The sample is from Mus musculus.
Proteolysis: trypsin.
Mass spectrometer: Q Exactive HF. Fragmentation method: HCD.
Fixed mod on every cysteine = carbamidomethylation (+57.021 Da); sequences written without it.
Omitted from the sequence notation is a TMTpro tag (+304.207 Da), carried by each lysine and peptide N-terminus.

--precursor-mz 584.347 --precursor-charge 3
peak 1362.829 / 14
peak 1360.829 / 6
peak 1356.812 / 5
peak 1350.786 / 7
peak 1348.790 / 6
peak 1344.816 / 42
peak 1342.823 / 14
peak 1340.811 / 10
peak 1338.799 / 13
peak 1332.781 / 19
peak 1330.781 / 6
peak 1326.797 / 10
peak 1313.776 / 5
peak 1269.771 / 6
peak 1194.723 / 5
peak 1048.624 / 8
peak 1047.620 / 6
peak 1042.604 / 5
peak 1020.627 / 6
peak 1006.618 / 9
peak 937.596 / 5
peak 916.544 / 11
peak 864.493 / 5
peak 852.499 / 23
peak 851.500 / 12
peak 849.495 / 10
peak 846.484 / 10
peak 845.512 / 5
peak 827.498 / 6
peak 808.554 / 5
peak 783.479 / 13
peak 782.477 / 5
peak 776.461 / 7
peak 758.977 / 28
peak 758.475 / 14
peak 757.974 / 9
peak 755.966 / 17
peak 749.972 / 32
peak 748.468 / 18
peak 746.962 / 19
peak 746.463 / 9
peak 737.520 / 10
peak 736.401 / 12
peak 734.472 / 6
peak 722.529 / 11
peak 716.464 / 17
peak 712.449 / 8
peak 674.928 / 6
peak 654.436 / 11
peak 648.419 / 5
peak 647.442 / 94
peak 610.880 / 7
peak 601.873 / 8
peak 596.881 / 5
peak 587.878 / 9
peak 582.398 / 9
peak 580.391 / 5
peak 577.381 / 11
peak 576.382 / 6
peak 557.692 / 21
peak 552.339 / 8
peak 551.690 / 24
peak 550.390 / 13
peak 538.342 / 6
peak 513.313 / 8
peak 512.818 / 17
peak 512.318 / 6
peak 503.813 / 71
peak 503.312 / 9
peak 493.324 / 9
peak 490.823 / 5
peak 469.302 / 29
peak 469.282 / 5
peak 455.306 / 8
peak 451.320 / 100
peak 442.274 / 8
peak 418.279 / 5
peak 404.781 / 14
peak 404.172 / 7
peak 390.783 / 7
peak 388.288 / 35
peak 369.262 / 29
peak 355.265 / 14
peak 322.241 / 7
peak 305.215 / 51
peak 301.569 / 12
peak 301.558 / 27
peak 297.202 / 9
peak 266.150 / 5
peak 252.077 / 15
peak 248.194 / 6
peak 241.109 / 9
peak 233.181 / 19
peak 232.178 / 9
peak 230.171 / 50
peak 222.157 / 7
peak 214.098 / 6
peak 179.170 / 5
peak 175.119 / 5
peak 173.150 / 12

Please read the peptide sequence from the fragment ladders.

With a charge of 3+, the precursor at m/z 584.347 amounts to 1750.019 Da as a neutral molecule.

The y-ion series, read from the C-terminus, with a start of 19.018 (water plus a proton):
y1 451.320: +432.302 = K(+304.21)
y2 550.390: +99.070 = V
y3 647.442: +97.052 = P
Whole peptide (MH+) minus the last y ion: 1103.58 = residues not identified by this step

The b series goes from the N-terminus, and its starting value is a proton (1.007):
b1 737.520: +736.513 = K(+304.21) with the terminal +304.21
b2 808.554: +71.034 = A
b3 937.596: +129.042 = E

Across the two ladders, b 937.596 to the complement of y 647.442: 167.00 = S(+79.97)

The matching peptide is KAES(+79.97)PVK; 1750.021 Da is its calculated mass.

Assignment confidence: high, 99%
Ions assigned: 305.215 -> whole tag; 369.262 -> b1²⁺; 404.781 -> b2²⁺; 451.320 -> y1; 469.302 -> b3²⁺; 503.813 -> b4-H3PO4²⁺; 550.390 -> y2; 551.690 -> precursor-H3PO4³⁺; 552.339 -> b5-H3PO4²⁺; 601.873 -> b6-H3PO4²⁺; 647.442 -> y3; 716.464 -> y4-H3PO4; 737.520 -> b1; 808.554 -> b2; 845.512 -> y5-H3PO4; 916.544 -> y6-H3PO4; 937.596 -> b3; 1006.618 -> b4-H3PO4